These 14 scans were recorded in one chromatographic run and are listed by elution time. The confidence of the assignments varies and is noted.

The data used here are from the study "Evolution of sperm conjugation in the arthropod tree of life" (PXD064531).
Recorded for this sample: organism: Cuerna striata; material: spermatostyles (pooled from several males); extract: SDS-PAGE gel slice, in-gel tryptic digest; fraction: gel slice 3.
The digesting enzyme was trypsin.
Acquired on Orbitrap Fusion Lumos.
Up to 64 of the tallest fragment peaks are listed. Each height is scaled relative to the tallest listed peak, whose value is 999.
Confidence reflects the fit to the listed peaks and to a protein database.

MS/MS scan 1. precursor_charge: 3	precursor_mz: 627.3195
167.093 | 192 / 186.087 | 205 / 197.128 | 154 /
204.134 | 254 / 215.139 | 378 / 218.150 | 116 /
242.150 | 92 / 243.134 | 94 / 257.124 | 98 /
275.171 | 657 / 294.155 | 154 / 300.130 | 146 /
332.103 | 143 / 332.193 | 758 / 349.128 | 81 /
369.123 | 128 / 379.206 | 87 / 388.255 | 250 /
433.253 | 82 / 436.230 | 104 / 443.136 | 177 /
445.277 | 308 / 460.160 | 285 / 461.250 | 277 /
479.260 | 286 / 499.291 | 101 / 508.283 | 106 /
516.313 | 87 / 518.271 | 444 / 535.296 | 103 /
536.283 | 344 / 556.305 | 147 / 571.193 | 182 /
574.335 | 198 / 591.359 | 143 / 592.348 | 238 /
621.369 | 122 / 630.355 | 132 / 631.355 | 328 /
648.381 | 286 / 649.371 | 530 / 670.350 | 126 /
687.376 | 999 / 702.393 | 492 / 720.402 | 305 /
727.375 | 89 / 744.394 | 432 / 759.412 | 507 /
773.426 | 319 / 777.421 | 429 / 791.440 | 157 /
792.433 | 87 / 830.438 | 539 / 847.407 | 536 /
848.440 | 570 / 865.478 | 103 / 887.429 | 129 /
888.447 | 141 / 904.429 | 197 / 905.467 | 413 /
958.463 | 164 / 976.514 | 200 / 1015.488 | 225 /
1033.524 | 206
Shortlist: not identified

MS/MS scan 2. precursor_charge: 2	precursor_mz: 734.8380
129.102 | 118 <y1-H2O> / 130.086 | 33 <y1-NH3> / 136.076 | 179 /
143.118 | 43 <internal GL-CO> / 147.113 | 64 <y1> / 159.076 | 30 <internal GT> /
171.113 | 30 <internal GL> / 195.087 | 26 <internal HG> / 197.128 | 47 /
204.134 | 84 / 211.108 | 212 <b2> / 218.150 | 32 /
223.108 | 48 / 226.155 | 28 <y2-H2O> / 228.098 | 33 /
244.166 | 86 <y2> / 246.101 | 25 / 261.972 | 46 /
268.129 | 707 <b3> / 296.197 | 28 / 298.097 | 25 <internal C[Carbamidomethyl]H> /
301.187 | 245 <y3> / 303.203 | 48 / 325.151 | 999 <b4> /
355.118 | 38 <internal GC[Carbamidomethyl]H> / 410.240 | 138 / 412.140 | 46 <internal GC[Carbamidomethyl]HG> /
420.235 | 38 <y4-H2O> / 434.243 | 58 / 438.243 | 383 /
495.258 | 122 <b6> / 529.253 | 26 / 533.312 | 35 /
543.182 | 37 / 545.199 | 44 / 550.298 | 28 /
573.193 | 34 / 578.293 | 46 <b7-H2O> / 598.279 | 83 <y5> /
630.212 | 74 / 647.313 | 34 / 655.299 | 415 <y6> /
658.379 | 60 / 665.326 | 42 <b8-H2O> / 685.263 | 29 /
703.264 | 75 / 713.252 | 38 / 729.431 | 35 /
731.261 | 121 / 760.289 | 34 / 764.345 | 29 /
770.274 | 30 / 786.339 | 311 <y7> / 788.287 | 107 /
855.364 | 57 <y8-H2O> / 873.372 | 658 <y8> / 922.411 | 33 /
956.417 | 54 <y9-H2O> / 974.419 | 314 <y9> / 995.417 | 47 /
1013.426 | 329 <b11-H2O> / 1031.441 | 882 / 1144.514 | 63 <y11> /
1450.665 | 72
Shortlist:
1. LN[Ammonia-loss]GGLGTSMGC[Carbamidomethyl]HGPK	favoured, 75%

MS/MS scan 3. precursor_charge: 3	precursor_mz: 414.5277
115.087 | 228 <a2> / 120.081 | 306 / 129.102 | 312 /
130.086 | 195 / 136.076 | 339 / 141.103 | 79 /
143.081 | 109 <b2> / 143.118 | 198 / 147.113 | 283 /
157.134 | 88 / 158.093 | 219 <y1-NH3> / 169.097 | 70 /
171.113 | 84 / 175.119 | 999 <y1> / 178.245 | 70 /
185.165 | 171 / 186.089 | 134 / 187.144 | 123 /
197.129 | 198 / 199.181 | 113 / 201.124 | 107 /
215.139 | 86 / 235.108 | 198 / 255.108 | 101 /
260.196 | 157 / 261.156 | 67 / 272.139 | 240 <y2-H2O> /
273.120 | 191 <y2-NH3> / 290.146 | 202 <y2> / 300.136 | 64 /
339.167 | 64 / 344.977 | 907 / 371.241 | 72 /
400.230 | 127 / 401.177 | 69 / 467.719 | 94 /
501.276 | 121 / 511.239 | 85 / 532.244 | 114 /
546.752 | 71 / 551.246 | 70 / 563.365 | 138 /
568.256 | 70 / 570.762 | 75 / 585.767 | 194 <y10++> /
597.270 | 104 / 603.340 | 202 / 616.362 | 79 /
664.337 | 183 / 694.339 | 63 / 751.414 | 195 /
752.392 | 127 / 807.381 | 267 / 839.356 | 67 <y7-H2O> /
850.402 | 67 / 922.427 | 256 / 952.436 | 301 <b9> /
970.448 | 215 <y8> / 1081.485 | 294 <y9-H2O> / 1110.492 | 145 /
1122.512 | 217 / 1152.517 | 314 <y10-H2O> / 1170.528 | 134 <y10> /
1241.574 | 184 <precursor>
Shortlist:
1. AAEISSILEDR plus a calcium ion in place of two protons (+37.947 Da), site not determined	probable, 90%

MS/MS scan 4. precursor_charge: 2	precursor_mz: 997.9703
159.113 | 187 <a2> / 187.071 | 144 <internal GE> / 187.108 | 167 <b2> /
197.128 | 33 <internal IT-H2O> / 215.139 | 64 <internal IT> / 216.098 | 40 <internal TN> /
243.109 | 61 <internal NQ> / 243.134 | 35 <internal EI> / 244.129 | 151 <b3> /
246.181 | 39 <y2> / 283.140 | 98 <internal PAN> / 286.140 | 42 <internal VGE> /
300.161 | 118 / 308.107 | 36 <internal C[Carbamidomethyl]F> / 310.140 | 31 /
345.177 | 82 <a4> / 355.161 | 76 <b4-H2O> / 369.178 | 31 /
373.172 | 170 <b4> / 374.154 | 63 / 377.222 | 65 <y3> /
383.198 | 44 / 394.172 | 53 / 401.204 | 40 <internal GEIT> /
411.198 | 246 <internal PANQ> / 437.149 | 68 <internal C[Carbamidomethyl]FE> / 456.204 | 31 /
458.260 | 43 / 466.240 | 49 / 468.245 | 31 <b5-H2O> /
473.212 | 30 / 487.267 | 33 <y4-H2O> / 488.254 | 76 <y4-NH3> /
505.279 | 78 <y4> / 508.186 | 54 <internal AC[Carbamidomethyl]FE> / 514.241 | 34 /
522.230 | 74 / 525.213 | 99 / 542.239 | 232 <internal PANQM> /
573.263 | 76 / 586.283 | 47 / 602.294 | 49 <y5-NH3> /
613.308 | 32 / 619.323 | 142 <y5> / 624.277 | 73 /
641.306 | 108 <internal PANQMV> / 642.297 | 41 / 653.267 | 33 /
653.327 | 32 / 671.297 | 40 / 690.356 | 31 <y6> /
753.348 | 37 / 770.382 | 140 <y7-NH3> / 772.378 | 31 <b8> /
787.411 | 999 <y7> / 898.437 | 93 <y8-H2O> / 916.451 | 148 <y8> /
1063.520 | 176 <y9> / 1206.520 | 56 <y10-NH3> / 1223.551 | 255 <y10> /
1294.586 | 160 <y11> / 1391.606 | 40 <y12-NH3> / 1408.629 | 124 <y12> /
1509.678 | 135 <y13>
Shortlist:
1. SVGEITNAC[Carbamidomethyl]FEPANQMVK	secure, 99%
Chemical formula: C84H135N23O29S2

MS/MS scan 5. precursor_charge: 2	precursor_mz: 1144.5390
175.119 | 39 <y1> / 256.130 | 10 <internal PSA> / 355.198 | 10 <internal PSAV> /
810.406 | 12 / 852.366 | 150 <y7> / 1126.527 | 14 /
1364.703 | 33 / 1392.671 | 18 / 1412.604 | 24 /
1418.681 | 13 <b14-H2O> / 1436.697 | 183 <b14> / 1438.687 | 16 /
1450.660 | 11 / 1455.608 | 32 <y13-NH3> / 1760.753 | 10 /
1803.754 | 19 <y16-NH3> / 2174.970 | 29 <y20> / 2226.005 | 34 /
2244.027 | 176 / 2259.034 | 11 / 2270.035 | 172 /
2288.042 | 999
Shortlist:
1. IPSAVGYQPTLATDMGTMQER + a sodium ion in place of a proton (+21.982 Da) (site open)	uncertain, 40%

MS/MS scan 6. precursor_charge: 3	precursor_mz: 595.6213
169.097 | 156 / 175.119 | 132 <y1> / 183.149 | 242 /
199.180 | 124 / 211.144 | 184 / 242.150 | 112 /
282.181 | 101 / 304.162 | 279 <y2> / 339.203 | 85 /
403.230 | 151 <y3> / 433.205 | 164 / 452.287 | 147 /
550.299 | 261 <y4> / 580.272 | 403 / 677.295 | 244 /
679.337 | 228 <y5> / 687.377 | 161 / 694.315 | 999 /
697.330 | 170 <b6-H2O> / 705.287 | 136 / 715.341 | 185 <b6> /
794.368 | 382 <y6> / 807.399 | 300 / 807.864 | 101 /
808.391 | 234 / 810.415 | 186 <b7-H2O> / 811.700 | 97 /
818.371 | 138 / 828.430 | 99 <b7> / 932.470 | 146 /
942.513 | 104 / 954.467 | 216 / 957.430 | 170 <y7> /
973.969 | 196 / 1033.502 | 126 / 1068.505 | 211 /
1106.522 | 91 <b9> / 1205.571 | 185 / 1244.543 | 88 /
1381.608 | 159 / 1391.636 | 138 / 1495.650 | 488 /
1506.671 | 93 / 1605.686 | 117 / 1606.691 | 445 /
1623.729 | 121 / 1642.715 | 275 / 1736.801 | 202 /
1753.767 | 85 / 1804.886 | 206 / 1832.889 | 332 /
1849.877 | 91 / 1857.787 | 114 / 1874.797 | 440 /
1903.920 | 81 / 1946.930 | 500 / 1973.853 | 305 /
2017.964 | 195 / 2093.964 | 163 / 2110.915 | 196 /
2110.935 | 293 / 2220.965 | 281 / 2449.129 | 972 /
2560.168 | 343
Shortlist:
1. TFVHE[Methyl]SIYDEFVER	favoured, 80%

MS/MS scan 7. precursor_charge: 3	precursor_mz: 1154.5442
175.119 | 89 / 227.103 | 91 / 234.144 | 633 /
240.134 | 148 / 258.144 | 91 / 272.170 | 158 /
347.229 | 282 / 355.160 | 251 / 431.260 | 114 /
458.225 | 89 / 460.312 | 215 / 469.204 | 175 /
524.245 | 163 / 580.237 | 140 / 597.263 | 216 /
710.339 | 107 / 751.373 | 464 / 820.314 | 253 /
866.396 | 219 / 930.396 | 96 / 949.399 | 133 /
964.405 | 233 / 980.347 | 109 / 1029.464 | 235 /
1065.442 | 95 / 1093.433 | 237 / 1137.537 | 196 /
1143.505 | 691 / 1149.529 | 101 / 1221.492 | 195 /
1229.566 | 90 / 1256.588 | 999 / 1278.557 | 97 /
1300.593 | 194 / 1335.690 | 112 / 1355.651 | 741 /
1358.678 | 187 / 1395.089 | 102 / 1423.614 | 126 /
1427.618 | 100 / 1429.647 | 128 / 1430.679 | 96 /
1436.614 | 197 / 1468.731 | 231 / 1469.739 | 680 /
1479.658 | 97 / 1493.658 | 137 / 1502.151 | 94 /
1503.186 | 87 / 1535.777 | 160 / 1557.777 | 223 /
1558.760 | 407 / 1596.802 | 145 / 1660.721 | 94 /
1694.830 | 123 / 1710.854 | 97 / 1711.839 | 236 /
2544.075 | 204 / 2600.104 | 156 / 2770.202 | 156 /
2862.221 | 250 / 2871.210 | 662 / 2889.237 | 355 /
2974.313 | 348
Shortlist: not identified

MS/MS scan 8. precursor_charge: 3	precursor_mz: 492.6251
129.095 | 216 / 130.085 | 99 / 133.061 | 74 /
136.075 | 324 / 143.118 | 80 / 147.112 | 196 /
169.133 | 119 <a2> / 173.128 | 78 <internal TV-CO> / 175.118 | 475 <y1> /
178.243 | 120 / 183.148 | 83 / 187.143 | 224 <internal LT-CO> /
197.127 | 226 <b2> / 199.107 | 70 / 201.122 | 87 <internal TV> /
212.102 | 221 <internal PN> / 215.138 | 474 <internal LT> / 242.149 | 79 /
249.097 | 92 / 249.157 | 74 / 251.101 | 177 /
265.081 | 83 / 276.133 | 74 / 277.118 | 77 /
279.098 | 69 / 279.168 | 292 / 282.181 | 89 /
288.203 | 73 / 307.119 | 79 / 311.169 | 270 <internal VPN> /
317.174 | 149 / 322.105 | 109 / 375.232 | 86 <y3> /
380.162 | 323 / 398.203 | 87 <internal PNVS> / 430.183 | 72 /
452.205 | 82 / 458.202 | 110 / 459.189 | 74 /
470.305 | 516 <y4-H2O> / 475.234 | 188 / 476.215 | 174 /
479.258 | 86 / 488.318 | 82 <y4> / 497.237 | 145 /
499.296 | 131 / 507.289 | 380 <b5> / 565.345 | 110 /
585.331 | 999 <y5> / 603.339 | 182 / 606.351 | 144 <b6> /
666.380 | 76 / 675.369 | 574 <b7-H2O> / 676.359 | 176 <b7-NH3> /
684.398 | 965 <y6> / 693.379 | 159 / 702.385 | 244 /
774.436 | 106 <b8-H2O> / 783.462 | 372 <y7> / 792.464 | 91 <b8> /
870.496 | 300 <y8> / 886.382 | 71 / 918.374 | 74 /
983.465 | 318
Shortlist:
1. VPVPNVSVVD[Dehydrated]LTVR	uncertain, 55%
2. VPVPNVSVVDLT[Dehydrated]VR	outside chance, 25%
The fragments leave the site open.

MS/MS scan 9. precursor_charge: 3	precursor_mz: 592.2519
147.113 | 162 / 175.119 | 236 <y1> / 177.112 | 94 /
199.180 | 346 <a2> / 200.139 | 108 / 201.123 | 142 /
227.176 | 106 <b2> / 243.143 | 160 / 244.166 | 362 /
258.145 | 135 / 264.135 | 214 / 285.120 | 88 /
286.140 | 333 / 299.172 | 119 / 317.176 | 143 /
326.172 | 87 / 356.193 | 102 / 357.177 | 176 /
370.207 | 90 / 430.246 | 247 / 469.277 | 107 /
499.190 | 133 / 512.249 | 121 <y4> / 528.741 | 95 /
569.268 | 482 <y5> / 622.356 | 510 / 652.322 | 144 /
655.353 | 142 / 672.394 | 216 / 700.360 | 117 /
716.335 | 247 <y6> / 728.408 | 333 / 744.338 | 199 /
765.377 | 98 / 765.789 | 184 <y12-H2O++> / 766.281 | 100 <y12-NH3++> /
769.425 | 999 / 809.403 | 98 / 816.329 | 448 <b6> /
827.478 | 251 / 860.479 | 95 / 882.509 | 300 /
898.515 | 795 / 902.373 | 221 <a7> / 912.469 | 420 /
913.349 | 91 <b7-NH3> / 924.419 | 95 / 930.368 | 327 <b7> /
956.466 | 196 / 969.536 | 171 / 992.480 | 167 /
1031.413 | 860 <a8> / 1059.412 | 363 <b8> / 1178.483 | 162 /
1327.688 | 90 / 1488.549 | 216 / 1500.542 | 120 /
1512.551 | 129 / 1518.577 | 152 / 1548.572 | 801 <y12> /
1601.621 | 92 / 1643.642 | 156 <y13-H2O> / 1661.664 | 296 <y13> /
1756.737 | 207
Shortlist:
1. LISWYDNEFGYSSR plus a calcium ion in place of two protons (+37.947 Da), site not determined	probable, 90%

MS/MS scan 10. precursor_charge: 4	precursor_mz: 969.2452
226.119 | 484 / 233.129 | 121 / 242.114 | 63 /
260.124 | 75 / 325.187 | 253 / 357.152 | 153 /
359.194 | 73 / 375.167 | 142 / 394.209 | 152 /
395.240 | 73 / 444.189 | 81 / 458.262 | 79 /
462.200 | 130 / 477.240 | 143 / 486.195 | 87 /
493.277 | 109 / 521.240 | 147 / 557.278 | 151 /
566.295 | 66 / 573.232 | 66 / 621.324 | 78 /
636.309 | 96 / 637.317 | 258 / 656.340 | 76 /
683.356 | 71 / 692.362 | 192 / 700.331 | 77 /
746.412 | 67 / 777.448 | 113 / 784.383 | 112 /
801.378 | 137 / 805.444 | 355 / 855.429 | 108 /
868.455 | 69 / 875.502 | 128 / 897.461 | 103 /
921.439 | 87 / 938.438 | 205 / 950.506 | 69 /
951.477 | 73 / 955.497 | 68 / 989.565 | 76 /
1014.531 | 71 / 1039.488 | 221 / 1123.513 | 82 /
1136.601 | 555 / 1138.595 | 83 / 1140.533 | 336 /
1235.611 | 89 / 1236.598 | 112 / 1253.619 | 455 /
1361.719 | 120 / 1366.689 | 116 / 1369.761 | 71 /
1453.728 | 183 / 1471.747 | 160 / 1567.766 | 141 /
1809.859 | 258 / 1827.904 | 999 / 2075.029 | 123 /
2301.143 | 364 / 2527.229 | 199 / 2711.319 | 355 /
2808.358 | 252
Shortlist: unassigned

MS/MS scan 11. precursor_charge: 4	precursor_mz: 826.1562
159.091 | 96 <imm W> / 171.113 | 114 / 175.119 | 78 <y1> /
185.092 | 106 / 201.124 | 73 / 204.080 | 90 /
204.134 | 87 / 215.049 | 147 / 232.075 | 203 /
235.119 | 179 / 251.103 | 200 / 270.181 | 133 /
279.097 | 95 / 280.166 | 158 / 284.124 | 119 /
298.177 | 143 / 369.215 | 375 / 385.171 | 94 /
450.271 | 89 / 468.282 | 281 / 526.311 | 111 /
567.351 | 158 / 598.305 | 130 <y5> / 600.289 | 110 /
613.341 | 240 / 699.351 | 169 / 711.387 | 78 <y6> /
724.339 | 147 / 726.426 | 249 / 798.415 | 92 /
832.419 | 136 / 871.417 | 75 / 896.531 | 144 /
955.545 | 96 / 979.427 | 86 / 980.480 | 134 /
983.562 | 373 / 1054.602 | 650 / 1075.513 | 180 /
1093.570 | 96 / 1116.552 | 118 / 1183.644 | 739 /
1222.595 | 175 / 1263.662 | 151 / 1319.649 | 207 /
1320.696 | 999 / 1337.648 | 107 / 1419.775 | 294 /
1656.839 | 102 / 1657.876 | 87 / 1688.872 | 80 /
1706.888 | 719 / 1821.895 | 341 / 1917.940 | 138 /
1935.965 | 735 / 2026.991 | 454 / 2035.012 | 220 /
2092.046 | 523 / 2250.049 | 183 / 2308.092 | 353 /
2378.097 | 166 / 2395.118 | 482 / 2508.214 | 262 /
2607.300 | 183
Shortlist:
1. VSYSTGPIVWGEPGTN[Deamidated]GQHAFYQLIHQGTR	outside chance, 25%
2. VSYSTGPIVWGEPGTNGQHAFYQ[Deamidated]LIHQGTR	outside chance, 25%
The fragments leave the site open.

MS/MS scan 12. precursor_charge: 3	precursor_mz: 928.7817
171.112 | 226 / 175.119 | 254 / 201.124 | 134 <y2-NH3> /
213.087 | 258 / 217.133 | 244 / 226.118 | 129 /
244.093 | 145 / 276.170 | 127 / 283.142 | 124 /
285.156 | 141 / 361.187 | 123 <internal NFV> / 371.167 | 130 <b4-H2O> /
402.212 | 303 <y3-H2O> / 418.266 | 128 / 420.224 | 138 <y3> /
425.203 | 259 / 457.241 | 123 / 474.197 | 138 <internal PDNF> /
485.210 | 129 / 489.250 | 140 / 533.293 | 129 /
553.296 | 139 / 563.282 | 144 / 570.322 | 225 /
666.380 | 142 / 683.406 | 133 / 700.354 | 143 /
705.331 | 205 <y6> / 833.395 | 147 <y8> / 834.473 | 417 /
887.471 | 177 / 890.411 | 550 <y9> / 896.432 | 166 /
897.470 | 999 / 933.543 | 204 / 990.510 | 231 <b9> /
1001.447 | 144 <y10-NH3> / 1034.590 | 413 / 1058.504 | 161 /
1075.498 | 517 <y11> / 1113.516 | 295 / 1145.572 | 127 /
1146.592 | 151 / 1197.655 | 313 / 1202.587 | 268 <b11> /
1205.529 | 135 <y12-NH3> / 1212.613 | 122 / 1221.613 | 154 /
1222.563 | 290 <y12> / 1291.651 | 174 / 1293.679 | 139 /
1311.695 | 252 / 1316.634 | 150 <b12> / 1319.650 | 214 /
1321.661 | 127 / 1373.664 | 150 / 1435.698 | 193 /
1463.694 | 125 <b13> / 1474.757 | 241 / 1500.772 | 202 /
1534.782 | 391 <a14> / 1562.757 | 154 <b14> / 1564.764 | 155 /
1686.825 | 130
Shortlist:
1. SGPFGQIFRPDNFVFGQGGAGNNW[Oxidation]AK	uncertain, 40%

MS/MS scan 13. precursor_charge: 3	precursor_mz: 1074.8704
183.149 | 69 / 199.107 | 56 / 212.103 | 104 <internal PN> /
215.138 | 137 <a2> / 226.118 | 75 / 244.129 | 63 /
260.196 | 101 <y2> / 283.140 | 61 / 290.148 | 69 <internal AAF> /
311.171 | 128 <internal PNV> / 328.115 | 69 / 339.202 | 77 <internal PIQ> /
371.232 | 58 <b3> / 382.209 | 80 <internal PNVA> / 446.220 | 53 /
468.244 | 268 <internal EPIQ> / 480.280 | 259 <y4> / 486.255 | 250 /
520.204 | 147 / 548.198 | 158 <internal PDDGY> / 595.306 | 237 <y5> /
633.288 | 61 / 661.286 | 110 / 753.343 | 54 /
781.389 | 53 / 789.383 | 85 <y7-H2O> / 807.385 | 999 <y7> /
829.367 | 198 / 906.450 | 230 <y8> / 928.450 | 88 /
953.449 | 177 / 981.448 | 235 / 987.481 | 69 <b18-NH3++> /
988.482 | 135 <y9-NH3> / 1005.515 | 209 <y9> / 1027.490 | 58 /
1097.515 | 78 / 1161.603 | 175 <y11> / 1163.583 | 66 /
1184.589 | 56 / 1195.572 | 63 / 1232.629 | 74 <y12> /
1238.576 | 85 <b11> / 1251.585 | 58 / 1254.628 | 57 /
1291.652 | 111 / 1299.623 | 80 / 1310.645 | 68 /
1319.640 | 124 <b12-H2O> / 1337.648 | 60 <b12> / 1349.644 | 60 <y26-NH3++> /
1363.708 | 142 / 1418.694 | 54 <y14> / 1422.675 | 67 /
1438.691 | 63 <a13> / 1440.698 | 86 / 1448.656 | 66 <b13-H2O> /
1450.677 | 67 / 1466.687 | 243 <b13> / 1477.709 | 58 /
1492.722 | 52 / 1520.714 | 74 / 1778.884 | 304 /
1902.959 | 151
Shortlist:
1. ELKDPNVAAFMVEPIQGEAGVVVPDDGYLK with a sodium ion in place of a proton (+21.982 Da); the site is not settled	uncertain, 40%

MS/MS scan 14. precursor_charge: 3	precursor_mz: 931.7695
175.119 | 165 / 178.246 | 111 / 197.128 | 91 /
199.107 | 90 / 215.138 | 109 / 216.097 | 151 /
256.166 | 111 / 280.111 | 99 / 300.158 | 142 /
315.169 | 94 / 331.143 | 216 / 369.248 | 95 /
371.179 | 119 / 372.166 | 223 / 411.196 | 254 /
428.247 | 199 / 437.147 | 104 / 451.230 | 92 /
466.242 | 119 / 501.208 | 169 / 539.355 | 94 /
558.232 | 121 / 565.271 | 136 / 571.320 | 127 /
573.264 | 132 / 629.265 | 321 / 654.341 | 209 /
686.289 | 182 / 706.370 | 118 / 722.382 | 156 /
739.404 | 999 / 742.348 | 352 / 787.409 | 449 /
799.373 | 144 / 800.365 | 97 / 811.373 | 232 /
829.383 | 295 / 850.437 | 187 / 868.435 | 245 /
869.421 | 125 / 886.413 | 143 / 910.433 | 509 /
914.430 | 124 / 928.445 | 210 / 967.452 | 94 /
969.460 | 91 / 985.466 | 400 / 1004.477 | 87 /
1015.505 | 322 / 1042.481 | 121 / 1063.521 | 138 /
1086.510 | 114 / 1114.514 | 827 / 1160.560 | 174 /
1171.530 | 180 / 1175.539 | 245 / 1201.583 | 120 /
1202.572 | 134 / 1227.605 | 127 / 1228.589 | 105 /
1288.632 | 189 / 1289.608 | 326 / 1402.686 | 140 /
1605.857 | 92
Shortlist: no confident match